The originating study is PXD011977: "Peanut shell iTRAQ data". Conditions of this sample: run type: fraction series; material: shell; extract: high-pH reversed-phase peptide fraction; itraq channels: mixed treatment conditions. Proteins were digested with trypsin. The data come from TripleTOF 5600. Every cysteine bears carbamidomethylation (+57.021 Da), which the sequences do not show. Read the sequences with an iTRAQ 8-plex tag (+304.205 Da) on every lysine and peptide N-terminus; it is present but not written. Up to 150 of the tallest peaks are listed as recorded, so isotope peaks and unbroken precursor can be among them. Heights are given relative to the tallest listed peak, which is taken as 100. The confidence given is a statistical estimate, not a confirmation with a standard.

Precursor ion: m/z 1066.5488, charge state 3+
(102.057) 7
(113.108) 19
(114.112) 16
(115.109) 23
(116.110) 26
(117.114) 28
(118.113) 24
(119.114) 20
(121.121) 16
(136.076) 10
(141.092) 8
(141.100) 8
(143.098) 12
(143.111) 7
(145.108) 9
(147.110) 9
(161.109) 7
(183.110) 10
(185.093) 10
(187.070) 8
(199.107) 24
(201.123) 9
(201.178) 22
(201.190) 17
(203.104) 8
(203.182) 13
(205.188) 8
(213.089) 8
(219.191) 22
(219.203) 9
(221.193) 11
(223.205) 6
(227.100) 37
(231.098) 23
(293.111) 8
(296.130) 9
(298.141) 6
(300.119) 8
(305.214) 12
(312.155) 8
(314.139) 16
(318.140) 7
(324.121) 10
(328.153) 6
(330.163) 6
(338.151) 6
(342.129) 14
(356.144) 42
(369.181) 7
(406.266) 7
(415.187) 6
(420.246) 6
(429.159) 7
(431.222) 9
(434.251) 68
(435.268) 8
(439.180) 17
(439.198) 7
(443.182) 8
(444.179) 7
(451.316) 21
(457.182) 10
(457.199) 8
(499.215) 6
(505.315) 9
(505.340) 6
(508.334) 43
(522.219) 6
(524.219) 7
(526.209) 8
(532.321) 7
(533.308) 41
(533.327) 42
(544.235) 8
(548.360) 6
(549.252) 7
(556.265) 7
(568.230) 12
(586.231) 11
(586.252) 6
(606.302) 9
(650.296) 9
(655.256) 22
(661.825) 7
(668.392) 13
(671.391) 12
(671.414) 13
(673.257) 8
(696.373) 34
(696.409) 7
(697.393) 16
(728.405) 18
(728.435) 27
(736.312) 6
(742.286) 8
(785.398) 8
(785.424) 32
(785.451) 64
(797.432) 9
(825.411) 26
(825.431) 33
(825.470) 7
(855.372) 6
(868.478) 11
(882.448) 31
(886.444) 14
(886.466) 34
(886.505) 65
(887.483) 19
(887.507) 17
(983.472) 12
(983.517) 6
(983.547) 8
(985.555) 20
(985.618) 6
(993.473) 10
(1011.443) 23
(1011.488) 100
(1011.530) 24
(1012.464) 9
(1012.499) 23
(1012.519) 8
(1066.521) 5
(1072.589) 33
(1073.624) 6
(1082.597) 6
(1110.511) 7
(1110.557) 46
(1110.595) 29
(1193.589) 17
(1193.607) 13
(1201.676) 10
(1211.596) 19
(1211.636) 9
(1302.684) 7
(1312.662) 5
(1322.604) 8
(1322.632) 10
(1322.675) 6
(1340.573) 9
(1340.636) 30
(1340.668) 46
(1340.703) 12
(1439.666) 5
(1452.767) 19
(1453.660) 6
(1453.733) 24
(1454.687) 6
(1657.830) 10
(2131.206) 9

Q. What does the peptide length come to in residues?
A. The peptide is 24 residues long.

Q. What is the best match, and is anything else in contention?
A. EVYEGEVTELSPEETESVTGGYGK
P(correct): 99%

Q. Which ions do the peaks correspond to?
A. 451.316 y1+; 508.334 y2+; 671.414 y3+; 728.435 y4+; 785.451 y5+; 886.505 y6+; 985.555 y7+; 1072.589 y8+; 1302.684 y10+; 1657.830 y13+; 434.251 b1+; 533.327 b2+; 696.373 b3+; 825.431 b4+; 882.448 b5+; 1011.488 b6+; 1110.557 b7+; 1211.596 b8+; 1340.636 b9+; 1453.733 b10+; 868.478 y6-H2O+; 993.473 b6-H2O+; 1193.607 b8-H2O+; 1322.632 b9-H2O+; 406.266 a1+; 668.392 a3+; 797.432 a4+; 185.093 int SP; 187.070 int EG; 199.107 int PE-CO; 201.123 int VT; 203.104 int TE-CO; 227.100 int PE; 231.098 int TE; 293.111 int YE; 312.155 int EVT-H2O; 330.163 int EVT; 356.144 int PEE; 586.231 int PEETE; 136.076 immonium Y; 305.214 cleaved tag; 113.108 reporter; 114.112 reporter; 115.109 reporter; 116.110 reporter; 117.114 reporter; 118.113 reporter; 119.114 reporter; 121.121 reporter; 887.507 y6+ iso1; 1012.499 b6+ iso1

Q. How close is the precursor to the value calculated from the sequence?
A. Compared with the calculated m/z (1066.5326), the error amounts to +15.2 ppm.

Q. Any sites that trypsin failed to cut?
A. Zero missed sites.